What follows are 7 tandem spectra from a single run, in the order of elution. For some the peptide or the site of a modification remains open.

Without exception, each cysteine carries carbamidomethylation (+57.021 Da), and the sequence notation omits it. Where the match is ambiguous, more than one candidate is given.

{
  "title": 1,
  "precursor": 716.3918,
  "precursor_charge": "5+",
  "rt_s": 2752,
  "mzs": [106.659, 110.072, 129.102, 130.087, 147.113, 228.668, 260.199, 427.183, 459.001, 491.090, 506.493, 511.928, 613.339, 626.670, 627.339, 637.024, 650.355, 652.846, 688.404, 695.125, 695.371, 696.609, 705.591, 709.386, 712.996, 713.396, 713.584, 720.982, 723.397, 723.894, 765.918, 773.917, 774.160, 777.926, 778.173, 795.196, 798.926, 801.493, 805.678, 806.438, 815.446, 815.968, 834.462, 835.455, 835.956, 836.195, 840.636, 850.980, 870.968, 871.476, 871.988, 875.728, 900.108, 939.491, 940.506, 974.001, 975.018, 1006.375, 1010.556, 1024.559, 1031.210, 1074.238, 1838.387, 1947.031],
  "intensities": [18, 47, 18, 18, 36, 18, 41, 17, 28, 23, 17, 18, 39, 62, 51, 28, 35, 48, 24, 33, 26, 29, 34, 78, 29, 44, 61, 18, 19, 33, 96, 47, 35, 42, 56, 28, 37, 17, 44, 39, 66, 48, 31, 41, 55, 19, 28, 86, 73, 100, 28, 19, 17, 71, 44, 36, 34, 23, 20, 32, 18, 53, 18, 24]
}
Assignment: RLHEVGRTEPELLVAHAYTRYLGDLSGGQVLK, probability 90%
Error: +1.7 ppm
Backbone bonds with an ion: 12 of 31
Organism: Homo sapiens
Observed mass: 3576.923 Da
Assignments: 110.072 -> imm H, 129.102 -> y1-18, 130.087 -> y1-17, 147.113 -> y1, 260.199 -> y2, 613.339 -> b16^3, 626.670 -> y17^3, 637.024 -> b17^3, 650.355 -> y18^3, 652.846 -> b11^2, 688.404 -> y7, 709.386 -> b12^2, 712.996 -> precursor-17^5, 765.918 -> b13^2, 801.493 -> y8, 806.438 -> b14-18^2, 815.446 -> b14^2, 835.455 -> y15^2, 835.956 -> y15^2 13C, 850.980 -> b15^2, 870.968 -> y16^2, 871.476 -> y16^2 13C, 939.491 -> y17^2, 975.018 -> y18^2, 1024.559 -> y19^2, 1031.210 -> b28^3

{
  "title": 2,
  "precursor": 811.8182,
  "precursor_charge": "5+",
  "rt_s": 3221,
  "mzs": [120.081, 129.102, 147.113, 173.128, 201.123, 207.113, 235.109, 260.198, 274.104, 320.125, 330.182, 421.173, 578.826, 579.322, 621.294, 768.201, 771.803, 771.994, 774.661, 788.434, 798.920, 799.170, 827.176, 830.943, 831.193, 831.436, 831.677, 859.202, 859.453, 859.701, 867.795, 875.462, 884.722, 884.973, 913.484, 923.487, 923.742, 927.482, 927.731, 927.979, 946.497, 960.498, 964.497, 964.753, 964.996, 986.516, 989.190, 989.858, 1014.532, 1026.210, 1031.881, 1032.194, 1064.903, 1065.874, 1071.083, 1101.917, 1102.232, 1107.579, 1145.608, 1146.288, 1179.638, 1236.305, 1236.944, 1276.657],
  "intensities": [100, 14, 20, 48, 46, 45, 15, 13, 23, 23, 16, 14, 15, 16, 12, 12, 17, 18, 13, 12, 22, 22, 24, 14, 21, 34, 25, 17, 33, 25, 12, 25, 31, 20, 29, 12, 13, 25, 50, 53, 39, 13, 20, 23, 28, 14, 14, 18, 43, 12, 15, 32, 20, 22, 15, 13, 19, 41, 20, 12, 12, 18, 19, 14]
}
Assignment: LSFGDTLQVQNIHGAFNALGGADRLTSNPLASHDYILK picked at isotope +1, probability 25%; alternatively LSFGDTLQVQN[Deamidated]IHGAFNALGGADRLTSNPLASHDYILK, probability 20%; alternatively LSFGDTLQVQNIHGAFN[Deamidated]ALGGADRLTSNPLASHDYILK, probability 15%; alternatively LSFGDTLQ[Deamidated]VQNIHGAFNALGGADRLTSNPLASHDYILK, probability 15%
Observed mass: 4054.055 Da (M+1 peak)
Assignments for the leading candidate: 120.081 -> imm F, 129.102 -> y1-18, 147.113 -> y1, 173.128 -> a2, 201.123 -> b2, 260.198 -> y2, 274.104 -> int GDT, 320.125 -> int FGD, 330.182 -> b3-18, 421.173 -> int FGDT, 578.826 -> y10^2, 621.294 -> b6, 788.434 -> y6, 867.795 -> y25^3, 875.462 -> y7, 913.484 -> y26^3, 946.497 -> y8, 989.190 -> y28^3, 1014.532 -> y19^2, 1031.881 -> y29^3, 1064.903 -> y30^3, 1071.083 -> y20^2, 1107.579 -> y31^3, 1236.305 -> y35^3

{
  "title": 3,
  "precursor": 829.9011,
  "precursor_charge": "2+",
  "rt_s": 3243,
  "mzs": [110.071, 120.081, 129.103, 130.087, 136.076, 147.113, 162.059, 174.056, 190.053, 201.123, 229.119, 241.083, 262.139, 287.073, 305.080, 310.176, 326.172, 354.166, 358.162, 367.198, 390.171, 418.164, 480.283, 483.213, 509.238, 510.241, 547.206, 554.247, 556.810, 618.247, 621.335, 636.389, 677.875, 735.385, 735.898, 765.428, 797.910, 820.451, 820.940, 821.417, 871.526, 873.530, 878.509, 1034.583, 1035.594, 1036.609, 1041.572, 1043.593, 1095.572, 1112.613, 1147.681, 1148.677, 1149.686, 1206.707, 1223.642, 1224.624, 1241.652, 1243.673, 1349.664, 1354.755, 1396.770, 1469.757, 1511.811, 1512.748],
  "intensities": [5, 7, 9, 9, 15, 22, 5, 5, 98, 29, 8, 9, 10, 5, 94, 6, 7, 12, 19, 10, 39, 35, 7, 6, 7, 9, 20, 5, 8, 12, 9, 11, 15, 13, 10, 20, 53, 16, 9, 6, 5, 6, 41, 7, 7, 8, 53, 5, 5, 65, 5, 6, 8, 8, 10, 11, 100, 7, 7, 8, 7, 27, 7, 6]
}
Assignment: [Acetyl]-M[Oxidation]DIEAYLERIGYK, probability 90%
Error: -8.7 ppm
Backbone bonds with an ion: 12 of 12
Organism: Homo sapiens
Observed mass: 1657.788 Da
Assignments: 129.103 -> y1-18, 130.087 -> y1-17, 136.076 -> imm Y, 147.113 -> y1, 162.059 -> a1, 190.053 -> b1, 201.123 -> int DI-28, 229.119 -> int DI, 241.083 -> b2-64, 287.073 -> b2-18, 305.080 -> b2, 310.176 -> y2, 354.166 -> b3-64, 358.162 -> int DIE, 367.198 -> y3, 390.171 -> a3, 418.164 -> b3, 480.283 -> y4, 547.206 -> b4, 554.247 -> b5-64, 556.810 -> y9^2, 618.247 -> b5, 621.335 -> y10^2, 636.389 -> y5, 677.875 -> y11^2, 735.385 -> y12^2, 765.428 -> y6, 797.910 -> precursor-64^2, 878.509 -> y7, 1041.572 -> y8, 1095.572 -> y9-17, 1112.613 -> y9, 1223.642 -> y10-18, 1224.624 -> y10-17, 1241.652 -> y10, 1354.755 -> y11, 1469.757 -> y12

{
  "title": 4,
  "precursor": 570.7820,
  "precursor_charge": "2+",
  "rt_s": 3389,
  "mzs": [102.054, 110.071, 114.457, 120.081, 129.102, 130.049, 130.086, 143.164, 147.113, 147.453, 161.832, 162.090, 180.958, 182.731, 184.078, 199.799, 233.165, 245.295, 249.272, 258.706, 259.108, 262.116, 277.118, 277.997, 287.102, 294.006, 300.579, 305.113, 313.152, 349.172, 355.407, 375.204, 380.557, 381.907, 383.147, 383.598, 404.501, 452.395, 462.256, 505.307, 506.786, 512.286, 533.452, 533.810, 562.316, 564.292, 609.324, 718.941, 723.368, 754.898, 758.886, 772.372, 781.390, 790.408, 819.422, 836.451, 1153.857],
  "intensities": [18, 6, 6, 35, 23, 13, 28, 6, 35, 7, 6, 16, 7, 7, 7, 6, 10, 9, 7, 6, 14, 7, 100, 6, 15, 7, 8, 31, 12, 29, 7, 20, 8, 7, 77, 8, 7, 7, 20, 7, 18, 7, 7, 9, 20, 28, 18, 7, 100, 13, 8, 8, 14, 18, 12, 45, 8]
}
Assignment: [Acetyl]-DFINFISDK, probability 99%
Error: -0.4 ppm
Backbone bonds with an ion: 6 of 8
Organism: Homo sapiens
Observed mass: 1139.549 Da
Assignments: 120.081 -> imm F, 129.102 -> y1-18, 130.049 -> a1, 130.086 -> y1-17, 147.113 -> y1, 262.116 -> int NF, 277.118 -> a2, 287.102 -> b2-18, 305.113 -> b2, 349.172 -> y3, 375.204 -> int FIN, 462.256 -> y4, 609.324 -> y5, 723.368 -> y6, 819.422 -> y7-17, 836.451 -> y7

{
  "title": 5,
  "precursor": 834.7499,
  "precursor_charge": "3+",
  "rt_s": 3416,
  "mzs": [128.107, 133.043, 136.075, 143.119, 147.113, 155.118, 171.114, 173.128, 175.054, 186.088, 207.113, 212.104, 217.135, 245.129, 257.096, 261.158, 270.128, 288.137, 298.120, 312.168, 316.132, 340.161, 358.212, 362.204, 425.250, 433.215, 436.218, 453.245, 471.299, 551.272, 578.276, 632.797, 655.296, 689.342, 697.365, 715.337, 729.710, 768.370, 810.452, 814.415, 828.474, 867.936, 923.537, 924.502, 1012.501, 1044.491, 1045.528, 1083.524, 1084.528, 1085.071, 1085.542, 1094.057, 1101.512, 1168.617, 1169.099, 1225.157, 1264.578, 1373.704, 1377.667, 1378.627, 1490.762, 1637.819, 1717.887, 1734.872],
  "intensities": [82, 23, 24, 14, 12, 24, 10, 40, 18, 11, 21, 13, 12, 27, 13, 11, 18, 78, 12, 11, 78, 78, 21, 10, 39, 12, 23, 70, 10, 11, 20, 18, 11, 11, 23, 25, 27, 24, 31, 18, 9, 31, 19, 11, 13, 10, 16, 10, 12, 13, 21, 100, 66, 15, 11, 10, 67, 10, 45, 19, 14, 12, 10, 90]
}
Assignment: [Acetyl]-LCPGGQLPFLLYGTEVHTDTNK, probability 99%
Error: +0.7 ppm
Backbone bonds with an ion: 16 of 21
Organism: Homo sapiens
Observed mass: 2501.228 Da
Assignments: 128.107 -> a1, 133.043 -> imm C(cam), 136.075 -> imm Y, 147.113 -> y1, 186.088 -> int GQ, 212.104 -> int PGG, 217.135 -> int PF-28, 245.129 -> int PF, 261.158 -> y2, 288.137 -> a2, 298.120 -> b2-18, 316.132 -> b2, 340.161 -> int PGGQ, 358.212 -> int LPF, 362.204 -> y3, 453.245 -> int PGGQL, 471.299 -> int LPFL, 551.272 -> y10^2, 578.276 -> y5, 632.797 -> y11^2, 655.296 -> b6, 689.342 -> y12^2, 715.337 -> y6, 729.710 -> y20^3, 768.370 -> b7, 814.415 -> y7, 867.936 -> y15^2, 1012.501 -> b9, 1044.491 -> y9, 1045.528 -> y19^2, 1083.524 -> y10-18, 1084.528 -> y10-18 13C, 1085.071 -> y20-18^2, 1085.542 -> y20-17^2, 1094.057 -> y20^2, 1101.512 -> y10, 1264.578 -> y11, 1377.667 -> y12, 1490.762 -> y13, 1637.819 -> y14, 1734.872 -> y15

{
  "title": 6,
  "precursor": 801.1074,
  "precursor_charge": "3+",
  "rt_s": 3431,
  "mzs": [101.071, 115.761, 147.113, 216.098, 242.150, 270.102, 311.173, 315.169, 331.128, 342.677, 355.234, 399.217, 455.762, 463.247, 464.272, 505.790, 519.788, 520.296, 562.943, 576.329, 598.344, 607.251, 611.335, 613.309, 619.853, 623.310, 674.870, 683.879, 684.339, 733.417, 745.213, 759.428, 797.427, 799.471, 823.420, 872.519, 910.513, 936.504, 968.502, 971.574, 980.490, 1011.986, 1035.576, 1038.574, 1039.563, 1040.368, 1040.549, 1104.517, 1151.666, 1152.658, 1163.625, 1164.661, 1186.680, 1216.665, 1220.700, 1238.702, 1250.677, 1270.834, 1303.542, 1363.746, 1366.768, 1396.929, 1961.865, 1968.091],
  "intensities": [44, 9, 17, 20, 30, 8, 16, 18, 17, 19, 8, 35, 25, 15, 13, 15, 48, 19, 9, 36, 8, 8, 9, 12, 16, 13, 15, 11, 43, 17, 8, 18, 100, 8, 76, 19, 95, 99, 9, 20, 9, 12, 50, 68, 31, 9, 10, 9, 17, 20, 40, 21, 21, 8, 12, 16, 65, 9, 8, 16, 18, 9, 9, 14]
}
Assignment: QRAQEALLQLSQVLSLM[Oxidation]ETVK, probability 99%
Error: -1.8 ppm
Backbone bonds with an ion: 12 of 20
Organism: Homo sapiens
Observed mass: 2400.300 Da
Assignments: 101.071 -> a1, 147.113 -> y1, 216.098 -> int SQ, 242.150 -> int LQ, 315.169 -> int SQV, 342.677 -> b6^2, 355.234 -> int LLQ, 399.217 -> b7^2, 455.762 -> b8^2, 519.788 -> b9^2, 576.329 -> b10^2, 611.335 -> b11-17^2, 613.309 -> b5, 619.853 -> b11^2, 623.310 -> y5, 674.870 -> b12-18^2, 683.879 -> b12^2, 684.339 -> b6, 733.417 -> b13^2, 759.428 -> y7-64, 797.427 -> b7, 823.420 -> y7, 910.513 -> b8, 936.504 -> y8, 971.574 -> y9-64, 1035.576 -> y9, 1038.574 -> b9, 1151.666 -> b10, 1163.625 -> y10, 1186.680 -> y11-64, 1238.702 -> b11, 1250.677 -> y11, 1363.746 -> y12, 1366.768 -> b12

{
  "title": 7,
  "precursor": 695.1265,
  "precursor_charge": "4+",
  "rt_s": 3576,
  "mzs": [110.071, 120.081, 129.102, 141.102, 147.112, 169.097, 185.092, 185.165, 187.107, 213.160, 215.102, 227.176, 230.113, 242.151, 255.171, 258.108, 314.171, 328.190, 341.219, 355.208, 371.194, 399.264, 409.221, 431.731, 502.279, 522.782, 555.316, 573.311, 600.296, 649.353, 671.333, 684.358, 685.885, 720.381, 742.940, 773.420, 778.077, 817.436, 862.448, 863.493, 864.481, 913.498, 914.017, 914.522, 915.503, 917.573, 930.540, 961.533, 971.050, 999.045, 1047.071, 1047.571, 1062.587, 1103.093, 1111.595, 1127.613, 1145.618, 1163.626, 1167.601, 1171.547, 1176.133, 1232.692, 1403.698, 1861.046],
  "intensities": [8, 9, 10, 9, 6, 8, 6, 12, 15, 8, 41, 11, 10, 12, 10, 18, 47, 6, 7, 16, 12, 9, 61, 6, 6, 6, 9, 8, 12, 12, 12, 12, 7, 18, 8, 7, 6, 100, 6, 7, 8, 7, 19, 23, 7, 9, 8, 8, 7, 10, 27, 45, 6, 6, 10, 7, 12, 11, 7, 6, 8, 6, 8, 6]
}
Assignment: VDVIQEPGLSGRFFVTTLPAFFHAK picked at isotope +1, probability 90%
Backbone bonds with an ion: 12 of 24
Organism: Homo sapiens
Observed mass: 2776.477 Da (M+1 peak)
Assignments: 110.071 -> imm H, 120.081 -> imm F, 129.102 -> y1-18, 141.102 -> int PA-28, 147.112 -> y1, 169.097 -> int PA, 185.165 -> int VI-28, 187.107 -> a2, 213.160 -> int VI, 215.102 -> b2, 230.113 -> int QE-28, 242.151 -> int IQ, 258.108 -> int QE, 314.171 -> b3, 328.190 -> int DVI, 341.219 -> int VIQ, 355.208 -> y3, 371.194 -> int IQE, 409.221 -> y7^2, 502.279 -> y4, 555.316 -> b5, 600.296 -> int PAFFH, 649.353 -> y5, 671.333 -> int PAFFHA, 684.358 -> b6, 720.381 -> y6, 773.420 -> b14^2, 817.436 -> y7, 913.498 -> y16^2, 961.533 -> y17-17^2, 1047.071 -> y19^2, 1047.571 -> y19^2 13C, 1103.093 -> y20-17^2, 1111.595 -> y20^2

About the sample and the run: The specimen is from Homo sapiens. Peptides were generated by digestion with trypsin. The method of fragmentation was HCD.